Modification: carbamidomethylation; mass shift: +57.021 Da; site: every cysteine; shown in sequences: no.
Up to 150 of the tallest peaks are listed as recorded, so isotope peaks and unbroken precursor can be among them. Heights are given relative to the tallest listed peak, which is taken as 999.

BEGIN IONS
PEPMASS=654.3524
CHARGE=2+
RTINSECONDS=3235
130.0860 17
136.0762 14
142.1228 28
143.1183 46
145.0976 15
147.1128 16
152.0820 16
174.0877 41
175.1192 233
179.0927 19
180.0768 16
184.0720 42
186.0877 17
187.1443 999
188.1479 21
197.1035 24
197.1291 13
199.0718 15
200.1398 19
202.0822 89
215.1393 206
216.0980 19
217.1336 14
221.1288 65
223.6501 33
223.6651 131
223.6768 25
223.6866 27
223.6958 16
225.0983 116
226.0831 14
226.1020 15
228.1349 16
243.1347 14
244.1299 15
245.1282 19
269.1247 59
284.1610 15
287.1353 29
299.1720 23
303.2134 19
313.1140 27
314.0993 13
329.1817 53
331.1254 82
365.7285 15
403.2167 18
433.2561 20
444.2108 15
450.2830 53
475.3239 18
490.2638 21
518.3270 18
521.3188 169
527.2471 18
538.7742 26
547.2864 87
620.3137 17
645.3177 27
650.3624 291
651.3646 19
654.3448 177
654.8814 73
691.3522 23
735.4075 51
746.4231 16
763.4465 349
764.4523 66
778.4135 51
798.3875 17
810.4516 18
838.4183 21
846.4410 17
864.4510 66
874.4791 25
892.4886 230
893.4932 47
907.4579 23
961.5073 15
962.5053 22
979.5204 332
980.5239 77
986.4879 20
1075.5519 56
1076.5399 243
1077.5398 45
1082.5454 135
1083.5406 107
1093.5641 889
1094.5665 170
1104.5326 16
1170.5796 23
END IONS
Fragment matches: 175.1192 y1 +R, 303.2134 y2 +K, 450.2830 y3 +F, 521.3188 y4 +A, 650.3624 y5 +E, 763.4465 y6 +I, 892.4886 y7 +E, 979.5204 y8 +S, 490.2638 y8^2+, 1093.5641 y9 +N, 547.2864 y9^2+, 215.1393 b2 +TI, 329.1817 b3 +N, 433.2561 y3-NH3, 746.4231 y6-NH3, 874.4791 y7-H2O, 961.5073 y8-H2O, 1075.5519 y9-H2O, 1076.5399 y9-NH3, 538.7742 y9-NH3^2+, 197.1291 b2-H2O, 527.2471 b5-H2O, 187.1443 a2, 174.0877 int. NS-CO, 184.0720 int. NS-H2O, 200.1398 int. IN-CO, 202.0822 int. NS, 228.1349 int. IN, 243.1347 int. EI, 313.1140 int. NSE-H2O, 331.1254 int. NSE, 444.2108 int. INSE, 188.1479 a2 iso1, 651.3646 y5 iso1, 764.4523 y6 iso1, 893.4932 y7 iso1, 980.5239 y8 iso1, 1077.5398 y9-NH3 iso1, 1094.5665 y9 iso1
Call: TINSEIEAFKR
ID confidence: firm, 99%
Mods: none
Chemical formula: C57H94N16O19
Mass error: +1.6 ppm
Bond coverage: 9 of 10
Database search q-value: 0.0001
From protein: Alkyl transferase (KK1_005506, A0A151U0P9)
Position in protein: 144-154
Precursor neutral mass: 1306.690 Da
Stretches of unproven order: T1-I2

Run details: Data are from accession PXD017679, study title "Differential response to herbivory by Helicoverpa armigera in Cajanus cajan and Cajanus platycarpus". The biological material was derived from Cajanus cajan. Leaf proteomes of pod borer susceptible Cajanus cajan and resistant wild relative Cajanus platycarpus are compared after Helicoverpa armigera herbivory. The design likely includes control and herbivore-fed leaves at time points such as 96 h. Sample conditions: material: leaf. Protease used: trypsin. Instrument of acquisition: Q Exactive HF.